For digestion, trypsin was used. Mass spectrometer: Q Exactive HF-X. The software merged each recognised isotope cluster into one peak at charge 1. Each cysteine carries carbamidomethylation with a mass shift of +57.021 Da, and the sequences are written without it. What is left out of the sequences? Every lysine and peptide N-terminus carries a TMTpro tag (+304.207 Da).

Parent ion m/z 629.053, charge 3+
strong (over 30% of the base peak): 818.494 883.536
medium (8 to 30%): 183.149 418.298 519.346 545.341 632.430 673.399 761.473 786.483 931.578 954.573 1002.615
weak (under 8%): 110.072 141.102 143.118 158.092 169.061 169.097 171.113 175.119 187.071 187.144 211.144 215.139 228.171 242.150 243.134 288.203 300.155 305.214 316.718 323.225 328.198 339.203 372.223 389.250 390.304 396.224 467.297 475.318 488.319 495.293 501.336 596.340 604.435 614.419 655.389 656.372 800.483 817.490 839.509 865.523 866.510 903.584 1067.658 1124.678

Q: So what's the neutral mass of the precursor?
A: The neutral mass is 1884.137 Da, from (m/z − 1.00728) × 3.

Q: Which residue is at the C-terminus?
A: Arginine (R)

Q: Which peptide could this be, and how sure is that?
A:
#1 ITIEGLAPLQGVTLR (99%)

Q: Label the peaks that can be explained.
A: 175.12 y1 +R, 288.20 y2 +L, 389.25 y3 +T, 488.32 y4 +V, 545.34 y5 +G, 673.40 y6 +Q, 786.48 y7 +L, 883.54 y8 +P, 954.57 y9 +A, 1067.66 y10 +L, 1124.68 y11 +G, 418.30 b1 +I, 519.35 b2 +T, 632.43 b3 +I, 761.47 b4 +E, 818.49 b5 +G, 931.58 b6 +L, 1002.62 b7 +A, 158.09 y1-17, 372.22 y3-17, 655.39 y6-18, 656.37 y6-17, 328.20 y6-18^2+, 865.52 y8-18, 866.51 y8-17, 501.34 b2-18, 614.42 b3-18, 800.48 b5-18, 390.30 a1, 604.44 a3, 903.58 a6, 141.10 int(AP-28), 143.12 int(GL-28), 169.06 int(EG-18), 169.10 int(AP), 171.11 int(GL), 183.15 int(PL-28), 187.07 int(EG), 187.14 int(TI-28), 211.14 int(PL), 215.14 int(TI), 242.15 int(LQ), 243.13 int(IE), 300.16 int(IEG), 339.20 int(PLQ), 396.22 int(PLQG), 495.29 int(PLQGV), 596.34 int(PLQGVT), 305.21 intact tag

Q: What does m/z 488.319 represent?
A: The ion observed at m/z 488.319 is y4. It represents the last 4 residues (VTLR), charge 1+.

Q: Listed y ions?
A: y1, y2, y3, y4, y5, y6, y7, y8, y9, y10 and y11.

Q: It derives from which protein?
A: Acyl-coenzyme A amino acid N-acyltransferase 2 (LOC103064477, A0A9F5N2Y5), residues 55 to 69.